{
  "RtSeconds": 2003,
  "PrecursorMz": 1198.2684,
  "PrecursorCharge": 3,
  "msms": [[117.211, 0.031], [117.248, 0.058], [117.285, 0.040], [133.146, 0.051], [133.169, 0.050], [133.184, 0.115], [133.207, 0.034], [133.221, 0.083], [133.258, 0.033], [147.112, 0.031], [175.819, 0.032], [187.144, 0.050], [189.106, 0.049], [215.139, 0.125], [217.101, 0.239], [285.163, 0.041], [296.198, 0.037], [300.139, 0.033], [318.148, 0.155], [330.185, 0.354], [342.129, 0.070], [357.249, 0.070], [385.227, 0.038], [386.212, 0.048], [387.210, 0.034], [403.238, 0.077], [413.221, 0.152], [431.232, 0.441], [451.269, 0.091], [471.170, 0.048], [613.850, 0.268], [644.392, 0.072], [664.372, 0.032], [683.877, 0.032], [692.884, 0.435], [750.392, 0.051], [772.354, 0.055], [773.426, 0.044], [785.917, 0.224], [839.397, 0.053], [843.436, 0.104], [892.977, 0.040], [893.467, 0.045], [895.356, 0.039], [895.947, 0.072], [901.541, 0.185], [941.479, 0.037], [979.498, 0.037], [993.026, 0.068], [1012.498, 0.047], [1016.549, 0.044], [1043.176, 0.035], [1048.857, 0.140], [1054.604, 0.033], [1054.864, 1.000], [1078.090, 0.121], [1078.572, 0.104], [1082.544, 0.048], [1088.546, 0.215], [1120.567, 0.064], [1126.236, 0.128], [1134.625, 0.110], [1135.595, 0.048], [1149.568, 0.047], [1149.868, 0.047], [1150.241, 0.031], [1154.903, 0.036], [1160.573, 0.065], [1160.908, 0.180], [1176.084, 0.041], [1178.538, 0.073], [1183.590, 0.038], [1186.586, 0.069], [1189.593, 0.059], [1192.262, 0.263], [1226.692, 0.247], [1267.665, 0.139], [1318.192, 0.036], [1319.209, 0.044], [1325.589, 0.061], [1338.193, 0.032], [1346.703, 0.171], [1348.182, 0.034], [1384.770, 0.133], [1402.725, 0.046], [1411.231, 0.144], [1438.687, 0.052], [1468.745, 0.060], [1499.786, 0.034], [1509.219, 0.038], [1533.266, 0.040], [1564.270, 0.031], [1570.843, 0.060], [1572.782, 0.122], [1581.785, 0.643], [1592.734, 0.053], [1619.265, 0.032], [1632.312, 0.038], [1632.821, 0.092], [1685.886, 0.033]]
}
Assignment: ICLTPEDEGTHELGLSIVDADGTPLDKERMPIK, almost certain, 99%
Formula: C154H254N40O54S2
Intensity explained: 70%
Bonds covered: 26 of 32
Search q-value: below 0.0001
Source protein: Uncharacterized protein (Amuc_0362, B2UMZ5)
Protein positions: 46-78
Peak assignments:
y1: 147.112
y3: 357.249
y5: 644.392
y6: 773.426
y7: 901.541
y7²⁺: 451.269
y8: 1016.549
y10: 1226.692
y10²⁺: 613.850
y11²⁺: 664.372
y12: 1384.770
y12²⁺: 692.884
y13: 1499.786
y13²⁺: 750.392
y14: 1570.843
y14²⁺: 785.917
y15: 1685.886
y15²⁺: 843.436
y16²⁺: 892.977
y18²⁺: 993.026
y20²⁺: 1078.090
y21²⁺: 1134.625
y23²⁺: 1267.665
y24²⁺: 1318.192
y25²⁺: 1346.703
y26²⁺: 1411.231
y27²⁺: 1468.745
y28²⁺: 1533.266
y29²⁺: 1581.785
y30²⁺: 1632.312
y30³⁺: 1088.546
y31³⁺: 1126.236
y32³⁺: 1160.573
b2: 217.101
b3: 330.185
b4: 431.232
b7: 772.354
b12: 1325.589
y12-H2O²⁺: 683.877
y25-NH3²⁺: 1338.193
y26-NH3²⁺: 1402.725
y29-H2O²⁺: 1572.782
b4-H2O: 413.221
b11-H2O: 1178.538
b16-H2O²⁺: 839.397
b17-H2O²⁺: 895.947
a2: 189.106
a4: 403.238
precursor-H2O³⁺: 1192.262
int. LT-CO: 187.144
int. LT: 215.139
int. CLT-H2O: 300.139
int. CLT: 318.148
int. PED: 342.129
int. PEDE: 471.170
y32³⁺ iso1: 1160.908
y30²⁺ iso1: 1632.821

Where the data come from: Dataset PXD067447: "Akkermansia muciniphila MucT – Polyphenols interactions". The sample was taken from Akkermansia muciniphila ATCC BAA-835. Sample conditions: strain: MucT (ATCC BAA-835); material: cells; medium: basal medium; treatment: vehicle control; time: 21 h. Enzymatic digestion was performed using trypsin. The mass spectrometer used was Orbitrap Exploris 480, with HCD as the fragmentation method.